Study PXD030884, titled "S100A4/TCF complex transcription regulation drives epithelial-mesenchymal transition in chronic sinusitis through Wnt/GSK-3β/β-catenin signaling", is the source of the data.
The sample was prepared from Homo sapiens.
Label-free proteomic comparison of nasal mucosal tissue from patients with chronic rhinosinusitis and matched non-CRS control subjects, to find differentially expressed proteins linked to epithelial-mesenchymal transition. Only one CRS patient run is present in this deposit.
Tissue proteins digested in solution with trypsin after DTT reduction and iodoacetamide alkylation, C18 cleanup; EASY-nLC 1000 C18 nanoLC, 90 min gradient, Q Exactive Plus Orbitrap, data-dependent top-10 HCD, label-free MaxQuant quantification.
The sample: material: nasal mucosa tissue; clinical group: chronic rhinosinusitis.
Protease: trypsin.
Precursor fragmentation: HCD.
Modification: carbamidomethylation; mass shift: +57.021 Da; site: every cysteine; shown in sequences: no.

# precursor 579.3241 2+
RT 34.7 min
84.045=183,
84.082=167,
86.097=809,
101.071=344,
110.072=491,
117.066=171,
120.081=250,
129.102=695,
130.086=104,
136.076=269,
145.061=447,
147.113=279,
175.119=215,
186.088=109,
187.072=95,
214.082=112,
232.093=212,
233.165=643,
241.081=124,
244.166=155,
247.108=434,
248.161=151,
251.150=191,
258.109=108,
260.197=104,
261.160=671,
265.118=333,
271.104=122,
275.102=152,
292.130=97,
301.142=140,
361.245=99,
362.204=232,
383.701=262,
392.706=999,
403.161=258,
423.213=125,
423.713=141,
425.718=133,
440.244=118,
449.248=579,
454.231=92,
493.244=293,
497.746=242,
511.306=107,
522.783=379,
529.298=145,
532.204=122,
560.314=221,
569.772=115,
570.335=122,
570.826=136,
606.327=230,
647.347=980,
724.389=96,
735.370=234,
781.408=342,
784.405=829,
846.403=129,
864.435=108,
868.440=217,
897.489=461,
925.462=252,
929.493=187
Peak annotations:
y7++	392.71
y6+	647.35
y7+	784.41
Imm-L/I	86.10
b2+	261.16
a2+	233.17
y8++	449.25
Imm-H	110.07
y8+	897.49
y9++	522.78
y7-H2O++	383.70
Imm-F	120.08
y5+	560.31
y1+	175.12
internal LH	251.15
y8-H2O++	440.24
b4+	511.31
Plausible peptides:
#1 IFLHSNSIAR (confident)
Chemical formula: C52H84N16O14; Calculated mass: 1156.6353 Da; Share of listed intensity explained: 47%; Protein match: Asporin (ASPN, Q9BXN1)